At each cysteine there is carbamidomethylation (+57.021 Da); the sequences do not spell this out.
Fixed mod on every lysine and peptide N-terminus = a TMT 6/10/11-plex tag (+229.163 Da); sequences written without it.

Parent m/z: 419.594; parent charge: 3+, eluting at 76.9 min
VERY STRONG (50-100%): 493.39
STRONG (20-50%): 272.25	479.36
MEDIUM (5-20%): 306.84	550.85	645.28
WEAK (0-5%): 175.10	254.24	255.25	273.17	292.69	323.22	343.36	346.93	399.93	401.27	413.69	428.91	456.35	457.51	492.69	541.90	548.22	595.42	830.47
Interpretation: LLRPFEPR, 99%
PTMs: only the fixed ones
Formula: C56[13C]4H98N15[15N]O13
Intensity explained: 77%
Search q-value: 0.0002
Protein's organism: Paratrimastix pyriformis
Measured neutral mass: 1255.760 Da
Residues whose order the peaks leave open: L1-L2, P4-F5
Fragment ions:
m/z 493.39: b6^2
m/z 272.25: y2
m/z 306.84: b3^2
m/z 645.28: y5
m/z 175.10: y1
m/z 428.91: b5^2
m/z 595.42: b3-17
m/z 456.35: b2
m/z 323.22: y5^2
m/z 541.90: b7^2
m/z 457.51: b2+i

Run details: Origin (species): Paratrimastix pyriformis. Sample conditions: material: cells; tmt channels: differential centrifugation subcellular fractions (LOPIT). Proteolysis was carried out with trypsin. MS instrument: Orbitrap Fusion | fragmentation: CID. Fragments were measured at unit resolution, so match them within 0.5 m/z.